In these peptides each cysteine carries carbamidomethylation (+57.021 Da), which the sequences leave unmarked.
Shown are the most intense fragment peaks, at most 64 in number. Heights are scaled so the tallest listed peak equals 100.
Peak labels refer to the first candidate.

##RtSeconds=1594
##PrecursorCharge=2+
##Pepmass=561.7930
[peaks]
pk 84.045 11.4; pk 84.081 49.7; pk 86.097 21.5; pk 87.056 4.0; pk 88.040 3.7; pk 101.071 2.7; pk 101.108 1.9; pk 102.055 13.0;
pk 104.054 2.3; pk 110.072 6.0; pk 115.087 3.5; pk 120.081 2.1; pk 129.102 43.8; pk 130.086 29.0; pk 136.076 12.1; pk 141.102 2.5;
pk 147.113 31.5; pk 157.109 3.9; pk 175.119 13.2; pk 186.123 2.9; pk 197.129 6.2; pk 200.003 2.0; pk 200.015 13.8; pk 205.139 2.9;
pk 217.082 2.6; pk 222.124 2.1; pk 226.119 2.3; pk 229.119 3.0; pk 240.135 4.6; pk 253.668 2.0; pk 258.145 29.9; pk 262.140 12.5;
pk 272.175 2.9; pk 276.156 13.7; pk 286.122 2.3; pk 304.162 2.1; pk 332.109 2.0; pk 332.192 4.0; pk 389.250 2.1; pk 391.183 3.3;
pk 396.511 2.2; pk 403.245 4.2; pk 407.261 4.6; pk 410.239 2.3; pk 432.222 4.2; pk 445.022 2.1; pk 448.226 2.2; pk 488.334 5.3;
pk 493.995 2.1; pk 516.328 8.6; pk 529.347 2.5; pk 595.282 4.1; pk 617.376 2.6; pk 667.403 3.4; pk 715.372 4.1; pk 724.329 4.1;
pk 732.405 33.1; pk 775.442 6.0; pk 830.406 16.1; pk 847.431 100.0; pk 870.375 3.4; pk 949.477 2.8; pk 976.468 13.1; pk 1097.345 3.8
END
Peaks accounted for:
84.045 immonium E-H2O
84.081 immonium K-NH3
86.097 immonium L/I
88.040 immonium D
101.108 immonium K
102.055 immonium E
120.081 immonium F
129.102 y(1)-H2O
130.086 y(1)-NH3
147.113 y(1)
217.082 internal TD
258.145 y(2)-H2O
276.156 y(2)
332.109 internal TDD
391.183 y(3)
403.245 b(3)
488.334 a(4)
516.328 b(4)
617.376 b(5)
715.372 b(6)-NH3
732.405 b(6)
830.406 b(7)-NH3
847.431 b(7)
976.468 b(8)
Proposed sequence: RVFITDDEK [near certain, 99%]
Modified residues: none | Intensity explained: 73% | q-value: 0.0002 | Precursor neutral mass: 1121.571 Da | Stretches of unproven order: R1-F3

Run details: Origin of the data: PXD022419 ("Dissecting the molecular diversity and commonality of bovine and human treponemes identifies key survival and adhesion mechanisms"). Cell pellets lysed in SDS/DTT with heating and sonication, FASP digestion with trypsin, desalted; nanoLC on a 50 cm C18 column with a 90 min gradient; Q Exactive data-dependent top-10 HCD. Experimental condition: organism: Treponema phagedenis; material: cell pellet. Protein cleavage by trypsin. Spectra from Q Exactive.